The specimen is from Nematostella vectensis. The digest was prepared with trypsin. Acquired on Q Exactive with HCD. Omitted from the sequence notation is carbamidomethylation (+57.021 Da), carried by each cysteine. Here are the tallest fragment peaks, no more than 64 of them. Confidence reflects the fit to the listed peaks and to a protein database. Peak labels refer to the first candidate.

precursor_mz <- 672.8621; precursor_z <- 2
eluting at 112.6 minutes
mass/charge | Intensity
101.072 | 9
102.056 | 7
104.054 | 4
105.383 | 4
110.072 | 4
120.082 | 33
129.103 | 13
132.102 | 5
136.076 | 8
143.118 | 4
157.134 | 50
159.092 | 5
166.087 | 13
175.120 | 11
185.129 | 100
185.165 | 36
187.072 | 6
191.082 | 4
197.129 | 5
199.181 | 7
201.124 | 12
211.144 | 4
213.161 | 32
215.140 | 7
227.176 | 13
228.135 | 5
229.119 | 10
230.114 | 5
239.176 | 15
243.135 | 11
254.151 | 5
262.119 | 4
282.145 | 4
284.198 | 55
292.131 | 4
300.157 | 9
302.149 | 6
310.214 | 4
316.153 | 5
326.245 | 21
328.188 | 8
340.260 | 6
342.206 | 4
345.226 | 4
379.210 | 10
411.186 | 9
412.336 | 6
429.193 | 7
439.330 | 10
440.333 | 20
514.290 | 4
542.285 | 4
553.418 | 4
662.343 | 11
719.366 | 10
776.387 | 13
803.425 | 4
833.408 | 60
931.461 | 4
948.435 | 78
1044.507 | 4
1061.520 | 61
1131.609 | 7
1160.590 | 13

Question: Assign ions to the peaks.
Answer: y1 +R at 175.120 | y3 +GF at 379.210 | y5 +PW at 662.343 | y6 +G at 719.366 | y7 +G at 776.387 | y8 +G at 833.408 | y9 +D at 948.435 | y10 +L at 1061.520 | y11 +V at 1160.590 | b2 +AL at 185.129 | b3 +V at 284.198 | a2 at 157.134 | internal LV-CO at 185.165 | internal LD-CO at 201.124 | internal LV at 213.161 | internal LD at 229.119 | internal LVL at 326.245 | internal VLD at 328.188 | immonium F at 120.082 | immonium W at 159.092

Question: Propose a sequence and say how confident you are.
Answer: ALVLDGGGPWGFR, firm, 99%

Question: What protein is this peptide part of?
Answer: LIM domain-binding protein 3 (ldb3, I2G9D3), residues 7 to 19; it is shared, with other genes numbering 1.

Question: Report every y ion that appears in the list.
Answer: y1, y3, y5, y6, y7, y8, y9, y10 and y11.